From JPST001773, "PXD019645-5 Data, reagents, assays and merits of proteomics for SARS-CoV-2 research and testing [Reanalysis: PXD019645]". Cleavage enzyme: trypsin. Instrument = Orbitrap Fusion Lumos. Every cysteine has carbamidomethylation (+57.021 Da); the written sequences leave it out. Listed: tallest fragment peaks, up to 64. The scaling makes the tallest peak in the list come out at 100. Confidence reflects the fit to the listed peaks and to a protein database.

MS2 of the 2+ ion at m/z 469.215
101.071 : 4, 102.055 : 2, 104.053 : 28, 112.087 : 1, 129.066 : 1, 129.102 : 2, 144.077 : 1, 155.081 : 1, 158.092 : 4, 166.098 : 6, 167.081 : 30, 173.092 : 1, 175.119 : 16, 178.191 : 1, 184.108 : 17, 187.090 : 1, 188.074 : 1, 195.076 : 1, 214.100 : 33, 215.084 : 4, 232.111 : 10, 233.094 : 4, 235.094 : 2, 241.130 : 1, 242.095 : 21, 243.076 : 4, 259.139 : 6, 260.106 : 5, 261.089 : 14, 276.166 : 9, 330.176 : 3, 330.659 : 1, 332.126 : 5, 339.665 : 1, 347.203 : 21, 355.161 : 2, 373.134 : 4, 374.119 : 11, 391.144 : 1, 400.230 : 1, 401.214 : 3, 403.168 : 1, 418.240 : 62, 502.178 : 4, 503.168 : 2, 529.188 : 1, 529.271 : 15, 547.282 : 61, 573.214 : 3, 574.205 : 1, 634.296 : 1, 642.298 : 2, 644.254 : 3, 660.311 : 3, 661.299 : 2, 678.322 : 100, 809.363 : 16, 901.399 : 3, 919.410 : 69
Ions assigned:
y6: 678.32
y4: 418.24
y5: 547.28
imm(M): 104.05
y3: 347.20
b2-H2O: 242.10
y7: 809.36
y1: 175.12
y5-H2O: 529.27
internal-ME: 261.09
b3-NH3: 374.12
a2: 232.11
y2: 276.17
y2-NH3: 259.14
b2: 260.11
internal-MEA: 332.13
a1: 101.07
internal-ME-CO: 233.09
b4-H2O: 502.18
b2-NH3: 243.08
b3-H2O: 373.13
y1-NH3: 158.09
y6-H2O: 660.31
y3-NH3: 330.18
b6-H2O: 644.25
b5-H2O: 573.21
y4-NH3: 401.21
imm(E): 102.06
y6-NH3: 661.30
internal-AT: 173.09
y4-H2O: 400.23
internal-AT-H2O: 155.08
y6^2: 339.67
imm(R-NH3): 112.09
b3: 391.14
y6-H2O^2: 330.66
Plausible peptides:
* QMMEAATR (confidence 0.99)
Modifications: none; Molecular formula: C36H64N12O13S2; Intensity explained: 71%; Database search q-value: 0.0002